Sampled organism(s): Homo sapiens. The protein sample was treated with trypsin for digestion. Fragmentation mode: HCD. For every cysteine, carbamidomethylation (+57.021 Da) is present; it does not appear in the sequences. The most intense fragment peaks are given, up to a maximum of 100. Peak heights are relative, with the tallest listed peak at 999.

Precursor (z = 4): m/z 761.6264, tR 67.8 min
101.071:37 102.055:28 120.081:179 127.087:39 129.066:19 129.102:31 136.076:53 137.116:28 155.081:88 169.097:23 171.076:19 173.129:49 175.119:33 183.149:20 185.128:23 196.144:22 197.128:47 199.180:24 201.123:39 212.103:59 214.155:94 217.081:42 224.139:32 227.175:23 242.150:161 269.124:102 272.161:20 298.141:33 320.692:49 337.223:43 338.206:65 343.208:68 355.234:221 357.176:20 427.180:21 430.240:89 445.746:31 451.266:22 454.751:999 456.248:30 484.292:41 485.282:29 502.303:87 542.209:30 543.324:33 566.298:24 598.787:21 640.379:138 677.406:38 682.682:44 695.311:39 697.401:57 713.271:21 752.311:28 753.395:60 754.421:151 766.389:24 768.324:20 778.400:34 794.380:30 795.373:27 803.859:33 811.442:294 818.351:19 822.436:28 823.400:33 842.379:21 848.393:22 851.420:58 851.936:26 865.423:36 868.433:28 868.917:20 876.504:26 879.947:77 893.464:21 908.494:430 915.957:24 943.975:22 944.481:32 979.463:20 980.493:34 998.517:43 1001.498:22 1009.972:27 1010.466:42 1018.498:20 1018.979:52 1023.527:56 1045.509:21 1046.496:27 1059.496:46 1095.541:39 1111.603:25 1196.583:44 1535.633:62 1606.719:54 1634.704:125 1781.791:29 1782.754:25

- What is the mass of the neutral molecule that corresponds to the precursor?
  3042.476 Da, the result of (m/z minus 1.00728) times 4.

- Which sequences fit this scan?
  {"QLLFPAEEDNGAGPPRDGDGVPGGGPLSPAR": "firm"}

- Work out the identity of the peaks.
  101.071 (a1), 102.055 (E immonium), 120.081 (F immonium), 127.087 (int(GP-CO)), 129.066 (int(GA)), 155.081 (int(GP)), 169.097 (int(PA)), 173.129 (int(LS-CO)), 175.119 (y1), 197.128 (int(VP)), 199.180 (int(LL-CO)), 201.123 (int(LS)), 212.103 (int(PGG)), 214.155 (a2), 224.139 (b2-H2O), 227.175 (int(LL)), 242.150 (b2), 269.124 (int(PGGG)), 298.141 (int(PAE)), 320.692 (y6²⁺), 337.223 (b3-H2O), 338.206 (b3-NH3), 343.208 (y3), 355.234 (b3), 427.180 (int(PAEE)), 430.240 (y4), 445.746 (y10-H2O²⁺), 454.751 (y10²⁺), 484.292 (b4-H2O), 502.303 (b4), 542.209 (int(PAEED)), 543.324 (y5), 640.379 (y6), 697.401 (y7), 754.421 (y8), 811.442 (y9), 879.947 (y19²⁺), 908.494 (y10), 943.975 (y21²⁺), 944.481 (y21²⁺+i), 1009.972 (b20-H2O²⁺), 1010.466 (b20-H2O²⁺+i), 1059.496 (b21-H2O²⁺)

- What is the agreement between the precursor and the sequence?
  By calculation the m/z is 761.6272, which means an error of -1.0 ppm.

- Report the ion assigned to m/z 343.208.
  You are looking at y3 at m/z 343.208, which corresponds to the last 3 residues (PAR), charge 1+.

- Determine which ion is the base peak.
  Peak at m/z 454.751, assigned y10²⁺: the last 10 residues (PGGGPLSPAR), charge 2+.

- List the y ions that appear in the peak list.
  y1, y3, y4, y5, y6, y7, y8, y9, y10, y19 and y21.